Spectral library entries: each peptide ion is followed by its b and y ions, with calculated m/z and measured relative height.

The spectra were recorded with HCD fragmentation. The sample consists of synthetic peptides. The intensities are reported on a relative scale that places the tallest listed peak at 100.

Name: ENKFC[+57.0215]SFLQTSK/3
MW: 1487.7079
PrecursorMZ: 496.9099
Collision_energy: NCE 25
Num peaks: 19
147.113 5 y1
232.129 3 y4 2+
234.145 8 y2
288.671 16 y5 2+
335.193 26 y3
362.205 10 y6 2+
383.663 1 b6 2+
405.721 3 y7 2+
457.197 1 b7 2+
463.251 58 y4
485.737 5 y8 2+
576.335 100 y5
623.318 12 y10 2+
680.340 9 y11 2+
723.404 30 y6
766.319 2 b6
810.436 20 y7
913.387 2 b7
970.466 1 y8

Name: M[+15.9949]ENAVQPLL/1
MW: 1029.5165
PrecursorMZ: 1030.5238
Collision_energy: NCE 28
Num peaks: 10
245.186 17 y2
277.085 21 b2
342.239 27 y3
391.128 27 b3
462.165 100 b4
470.297 32 y4
561.234 70 b5
689.292 44 b6
786.345 3 b7
899.429 5 b8

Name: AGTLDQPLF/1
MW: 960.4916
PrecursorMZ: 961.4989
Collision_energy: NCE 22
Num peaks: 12
279.170 3 y2
343.198 5 b4
376.223 39 y3
458.225 12 b5
504.282 20 y4
586.283 100 b6
619.309 6 y5
683.336 9 b7
732.393 3 y6
796.420 43 b8
833.440 6 y7
890.462 1 y8